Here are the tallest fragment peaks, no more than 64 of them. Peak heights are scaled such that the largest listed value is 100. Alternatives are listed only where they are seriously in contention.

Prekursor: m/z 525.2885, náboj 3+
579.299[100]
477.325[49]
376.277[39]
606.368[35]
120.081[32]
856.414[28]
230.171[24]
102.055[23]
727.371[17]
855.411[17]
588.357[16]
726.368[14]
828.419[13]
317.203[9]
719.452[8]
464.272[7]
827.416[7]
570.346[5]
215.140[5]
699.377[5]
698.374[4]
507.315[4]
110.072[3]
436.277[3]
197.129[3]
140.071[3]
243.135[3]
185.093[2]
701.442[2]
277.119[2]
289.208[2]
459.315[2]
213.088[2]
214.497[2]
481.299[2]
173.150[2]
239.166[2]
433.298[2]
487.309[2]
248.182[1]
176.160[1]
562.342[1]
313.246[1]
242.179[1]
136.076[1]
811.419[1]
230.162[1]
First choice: (+229.16)-SFDFEIETK(+229.16)
Probability: 0.99
PTMs: a TMT 6/10/11-plex tag on the N-terminus and a TMT 6/10/11-plex tag on K9
Calculated mass: 1572.8441 Da
Bonds covered: 8 of 8
Order not fixed by the main ion series: none
Identified fragments: {"102.06": "imm E", "120.08": "imm F", "215.14": "int. EI-CO", "230.16": "y_2-H2O++", "230.17": "whole tag", "239.17": "y_2++", "243.14": "int. EI", "277.12": "int. FE", "289.21": "a_1+", "317.20": "b_1+", "376.28": "y_1+", "436.28": "a_2+", "459.32": "y_2-H2O+", "464.27": "b_2+", "477.33": "y_2+", "579.30": "b_3+", "588.36": "y_3-H2O+", "606.37": "y_3+", "698.37": "a_4+", "701.44": "y_4-H2O+", "719.45": "y_4+", "726.37": "b_4+", "827.42": "a_5+", "855.41": "b_5+"}

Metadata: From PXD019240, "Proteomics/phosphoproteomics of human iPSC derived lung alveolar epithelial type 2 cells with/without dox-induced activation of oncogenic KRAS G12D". Source species: Homo sapiens. Conditions of this sample: strain: iPSC line with NKX2-1 GFP and SFTPC tdTomato reporters; material: iPSC-derived alveolar epithelial type 2 cells; genotype: doxycycline-inducible KRAS G12D in AAVS1; extract: whole proteome; tmt mix: doxycycline vs vehicle. The protease used was trypsin. What were the spectra measured on? Q Exactive HF-X. The peak lists were processed by MaxQuant, which moves fragments of known charge to their 1+ m/z.